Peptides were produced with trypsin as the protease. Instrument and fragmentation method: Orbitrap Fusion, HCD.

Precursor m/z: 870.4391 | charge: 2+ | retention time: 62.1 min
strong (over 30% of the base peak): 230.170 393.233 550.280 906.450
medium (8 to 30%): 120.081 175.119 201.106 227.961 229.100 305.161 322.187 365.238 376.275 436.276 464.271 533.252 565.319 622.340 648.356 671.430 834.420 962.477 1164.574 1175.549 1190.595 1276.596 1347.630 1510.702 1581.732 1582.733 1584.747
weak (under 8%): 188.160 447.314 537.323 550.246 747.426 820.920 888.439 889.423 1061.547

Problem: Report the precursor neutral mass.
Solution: Mass (neutral) 1738.864 Da, computed as (m/z − 1.00728) × 2.

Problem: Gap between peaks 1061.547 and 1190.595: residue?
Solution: Gap 129.048: glutamate (E), residue mass 129.043.

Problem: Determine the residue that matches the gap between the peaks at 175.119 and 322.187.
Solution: The gap comes to 147.068. The residue that fits is phenylalanine (F), residue mass 147.068.

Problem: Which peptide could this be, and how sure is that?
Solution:
1) [TMT6plex]-YATGPDQVEPMFR | 0.99

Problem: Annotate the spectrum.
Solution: 175.119 y1, 322.187 y2, 550.280 y4, 906.450 y7, 1175.549 y10, 1276.596 y11, 1347.630 y12, 393.233 b1, 464.271 b2, 565.319 b3, 622.340 b4, 834.420 b6, 962.477 b7, 1061.547 b8, 1190.595 b9, 305.161 y2-NH3, 533.252 y4-NH3, 888.439 y7-H2O, 889.423 y7-NH3, 365.238 a1, 436.276 a2, 537.323 a3, 201.106 internal PM-CO, 229.100 internal PM, 120.081 imm F, 230.170 whole tag

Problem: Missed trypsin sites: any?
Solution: No missed sites.

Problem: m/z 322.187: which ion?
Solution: The peak at m/z 322.187 comes from y2, that is, the last 2 residues (FR), charge 1+.